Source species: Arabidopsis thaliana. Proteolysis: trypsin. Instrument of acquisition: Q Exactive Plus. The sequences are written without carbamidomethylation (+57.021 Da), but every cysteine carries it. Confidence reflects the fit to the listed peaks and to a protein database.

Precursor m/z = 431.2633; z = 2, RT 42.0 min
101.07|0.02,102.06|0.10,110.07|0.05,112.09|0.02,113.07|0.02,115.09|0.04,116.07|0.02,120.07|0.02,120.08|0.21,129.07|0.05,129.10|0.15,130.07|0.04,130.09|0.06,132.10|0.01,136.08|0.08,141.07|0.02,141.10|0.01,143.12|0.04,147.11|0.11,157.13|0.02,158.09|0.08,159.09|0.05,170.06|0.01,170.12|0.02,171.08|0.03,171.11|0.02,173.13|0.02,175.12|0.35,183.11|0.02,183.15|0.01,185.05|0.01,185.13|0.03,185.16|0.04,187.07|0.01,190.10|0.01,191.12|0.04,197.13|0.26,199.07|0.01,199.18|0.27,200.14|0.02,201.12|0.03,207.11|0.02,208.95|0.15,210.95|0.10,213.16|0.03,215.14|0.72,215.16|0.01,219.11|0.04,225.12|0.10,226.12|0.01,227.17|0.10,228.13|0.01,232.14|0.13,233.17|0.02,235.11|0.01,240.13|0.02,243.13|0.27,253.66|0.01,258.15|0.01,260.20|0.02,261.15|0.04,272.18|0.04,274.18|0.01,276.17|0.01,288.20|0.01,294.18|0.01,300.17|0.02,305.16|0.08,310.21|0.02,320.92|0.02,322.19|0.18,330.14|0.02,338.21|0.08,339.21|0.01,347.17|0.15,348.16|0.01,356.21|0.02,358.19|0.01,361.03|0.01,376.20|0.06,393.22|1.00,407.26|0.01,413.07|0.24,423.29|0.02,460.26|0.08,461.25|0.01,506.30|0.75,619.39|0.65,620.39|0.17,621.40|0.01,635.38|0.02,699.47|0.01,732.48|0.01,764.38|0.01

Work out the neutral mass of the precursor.
860.512 Da [(m/z − 1.00728) × 2].

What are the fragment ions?
y1 175.12 | y2 322.19 | y3 393.22 | y4 506.30 | y4(2+) 253.66 | y5 619.39 | y6 732.48 | b2 243.13 | b3 356.21 | y1-NH3 158.09 | y2-NH3 305.16 | y3-NH3 376.20 | b2-H2O 225.12 | b3-H2O 338.21 | a1 102.06 | a2 215.14 | internal IA-CO 157.13 | internal IA 185.13 | internal AF-CO 191.12 | internal LL-CO 199.18 | internal AF 219.11 | internal LL 227.17 | imm(R-NH3) 112.09 | imm(F) 120.08

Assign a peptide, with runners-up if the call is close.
{"ELLIAFR": "high"}

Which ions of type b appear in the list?
b2 and b3.

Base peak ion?
m/z 393.22 is due to y3, that is, the last 3 residues (AFR), charge 1+.

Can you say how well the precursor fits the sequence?
We calculate m/z 431.2633, so the error is +0.1 ppm.